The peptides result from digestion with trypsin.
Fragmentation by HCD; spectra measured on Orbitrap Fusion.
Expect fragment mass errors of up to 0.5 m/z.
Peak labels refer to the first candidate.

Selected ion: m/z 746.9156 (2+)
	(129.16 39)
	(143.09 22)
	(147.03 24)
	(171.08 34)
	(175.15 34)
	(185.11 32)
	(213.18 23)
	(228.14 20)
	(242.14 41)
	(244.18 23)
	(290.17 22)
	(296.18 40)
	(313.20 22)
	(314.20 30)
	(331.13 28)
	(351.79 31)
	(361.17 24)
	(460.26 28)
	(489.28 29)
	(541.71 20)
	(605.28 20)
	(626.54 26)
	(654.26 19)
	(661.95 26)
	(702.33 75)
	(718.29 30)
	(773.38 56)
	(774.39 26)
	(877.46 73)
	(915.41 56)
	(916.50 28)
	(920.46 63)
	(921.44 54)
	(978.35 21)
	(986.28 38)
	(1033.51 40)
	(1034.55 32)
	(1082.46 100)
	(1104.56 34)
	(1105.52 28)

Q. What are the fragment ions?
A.
y1-H2O	129.16
a2	143.09
y1	147.03
b2	171.08
b3	242.14
a4	361.17
b5	460.26
y11^2	626.54
y12^2	661.95
b7-H2O or y13-H2O^2	702.33
y7	773.38
y7 13C	774.39
y8	920.46
y9	1033.51
y9 13C	1034.55
y10	1104.56
y10 13C	1105.52

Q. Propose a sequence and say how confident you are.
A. AVAFALFGLQDRGK
Conf.: confident, 99%

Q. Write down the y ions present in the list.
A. y1, y7, y8, y9, y10, y11 and y12.

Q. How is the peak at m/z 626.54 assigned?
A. You are looking at y11^2 at m/z 626.54, which corresponds to the last 11 residues (FALFGLQDRGK), charge 2+.

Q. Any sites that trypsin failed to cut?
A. After R12; 1 in total.